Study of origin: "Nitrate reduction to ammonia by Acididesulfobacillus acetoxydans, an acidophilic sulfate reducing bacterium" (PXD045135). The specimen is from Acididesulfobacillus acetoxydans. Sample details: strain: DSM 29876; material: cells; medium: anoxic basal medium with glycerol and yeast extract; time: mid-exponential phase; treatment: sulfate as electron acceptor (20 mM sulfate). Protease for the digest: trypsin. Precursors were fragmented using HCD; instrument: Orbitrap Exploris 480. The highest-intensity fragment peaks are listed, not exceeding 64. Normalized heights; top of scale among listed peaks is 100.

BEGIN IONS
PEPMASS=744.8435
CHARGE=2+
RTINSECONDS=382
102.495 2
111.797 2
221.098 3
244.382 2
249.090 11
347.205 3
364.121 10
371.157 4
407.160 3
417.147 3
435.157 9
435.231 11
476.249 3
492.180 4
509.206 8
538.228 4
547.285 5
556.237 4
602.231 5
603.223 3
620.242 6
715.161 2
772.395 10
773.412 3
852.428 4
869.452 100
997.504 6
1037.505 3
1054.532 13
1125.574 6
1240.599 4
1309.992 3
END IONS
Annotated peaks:
347.205  y3 +ATR
476.249  y4 +E
547.285  y5 +A
772.395  y7 +PQ
869.452  y8 +P
435.231  y8++
997.504  y9 +Q
1054.532  y10 +G
1125.574  y11 +A
1240.599  y12 +D
249.090  b2 +M[Oxidation]T
364.121  b3 +D
435.157  b4 +A
492.180  b5 +G
620.242  b6 +Q
852.428  y8-NH3
1037.505  y10-NH3
371.157  b4-CH4SO
417.147  b4-H2O
556.237  b6-CH4SO
602.231  b6-H2O
603.223  b6-NH3
221.098  a2
407.160  a4
Best match: M[Oxidation]TDAGQPPQAEATR
ID confidence: 0.99
Mods: oxidation on M1
Elemental formula: C59H97N19O24S
Precursor error: +3.4 ppm
Bond coverage: 9 of 13
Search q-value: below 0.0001
Organism: Acididesulfobacillus acetoxydans
Neutral mass: 1487.672 Da
Stretches of unproven order: M1-T2, P8-Q9, A12-R14